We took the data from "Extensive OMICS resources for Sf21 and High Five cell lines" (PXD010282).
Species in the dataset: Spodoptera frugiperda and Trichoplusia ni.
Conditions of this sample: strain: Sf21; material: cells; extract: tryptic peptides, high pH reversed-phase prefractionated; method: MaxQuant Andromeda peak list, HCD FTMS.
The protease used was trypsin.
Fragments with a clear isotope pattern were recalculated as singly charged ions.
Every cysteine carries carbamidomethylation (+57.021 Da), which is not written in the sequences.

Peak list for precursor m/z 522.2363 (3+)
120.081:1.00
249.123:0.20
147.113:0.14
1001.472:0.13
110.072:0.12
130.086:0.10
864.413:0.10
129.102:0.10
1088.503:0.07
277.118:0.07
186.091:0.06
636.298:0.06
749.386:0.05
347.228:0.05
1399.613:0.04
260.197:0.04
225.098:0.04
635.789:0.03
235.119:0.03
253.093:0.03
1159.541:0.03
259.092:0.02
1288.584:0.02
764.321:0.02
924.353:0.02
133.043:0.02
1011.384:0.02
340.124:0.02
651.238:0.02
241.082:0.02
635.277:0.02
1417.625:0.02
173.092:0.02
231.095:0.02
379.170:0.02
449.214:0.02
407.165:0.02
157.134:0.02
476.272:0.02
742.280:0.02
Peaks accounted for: 110.072 imm. H; 120.081 imm. F; 129.102 y_1-H2O; 130.086 y_1-NH3; 133.043 imm. C(cam); 147.113 y_1; 225.098 int(SH); 241.082 int(EE-H2O); 249.123 a_2; 253.093 int(HD); 259.092 int(EE); 260.197 y_2; 277.118 b_2; 340.124 int(SHD); 347.228 y_3; 476.272 y_4; 635.789 y_11-H2O(2+); 636.298 y_5; 749.386 y_6; 864.413 y_7; 1001.472 y_8; 1088.503 y_9; 1159.541 y_10; 1288.584 y_11; 1399.613 y_12-H2O; 1417.625 y_12
Proposed sequence: FEEASHDLCESLK
Confidence in the match: 99%
Other contenders: none
Elemental formula: C66H101N17O25S; Precursor error: -0.3 ppm; Matched intensity: 89%; Bonds covered: 12 of 12; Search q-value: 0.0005; Measured neutral mass: 1563.687 Da; Residues the ladder does not order: none